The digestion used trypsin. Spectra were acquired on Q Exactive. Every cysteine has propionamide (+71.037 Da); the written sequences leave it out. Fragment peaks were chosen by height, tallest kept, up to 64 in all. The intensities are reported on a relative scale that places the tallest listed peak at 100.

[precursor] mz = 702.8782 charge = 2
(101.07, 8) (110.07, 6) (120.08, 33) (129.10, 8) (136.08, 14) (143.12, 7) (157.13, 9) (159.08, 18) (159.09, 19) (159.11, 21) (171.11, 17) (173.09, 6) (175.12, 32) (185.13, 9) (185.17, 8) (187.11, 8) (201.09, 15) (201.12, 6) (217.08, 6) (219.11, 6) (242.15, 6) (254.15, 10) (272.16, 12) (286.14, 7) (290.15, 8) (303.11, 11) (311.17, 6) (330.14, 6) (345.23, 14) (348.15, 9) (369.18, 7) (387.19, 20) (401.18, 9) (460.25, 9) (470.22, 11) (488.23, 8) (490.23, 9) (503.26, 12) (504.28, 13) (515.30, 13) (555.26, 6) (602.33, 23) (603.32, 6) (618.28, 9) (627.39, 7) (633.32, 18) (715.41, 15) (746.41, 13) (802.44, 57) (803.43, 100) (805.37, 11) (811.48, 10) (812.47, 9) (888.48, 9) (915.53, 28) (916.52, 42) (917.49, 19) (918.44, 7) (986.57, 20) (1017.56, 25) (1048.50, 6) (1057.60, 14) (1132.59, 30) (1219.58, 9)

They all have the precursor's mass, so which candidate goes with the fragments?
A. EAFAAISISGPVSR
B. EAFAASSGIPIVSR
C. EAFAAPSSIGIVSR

EAFAAISISGPVSR, choice A.

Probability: 99%
Ions assigned: y1 = 175.12 | y5 = 515.30 | y6 = 602.33 | y7 = 715.41 | y8 = 802.44 | y9 = 915.53 | y10 = 986.57 | y11 = 1057.60 | b2 = 201.09 | b3 = 348.15 | b5 = 490.23 | b6 = 603.32 | b8 = 803.43 | b3-H2O = 330.14 | b4-H2O = 401.18 | a2 = 173.09 | internal AI-CO = 157.13 | internal VS-CO = 159.11 | internal AI = 185.13 | internal VS = 187.11 | internal IS = 201.12 | internal AF = 219.11 | internal GPV = 254.15 | internal AIS = 272.16 | internal AFA = 290.15 | Imm-F = 120.08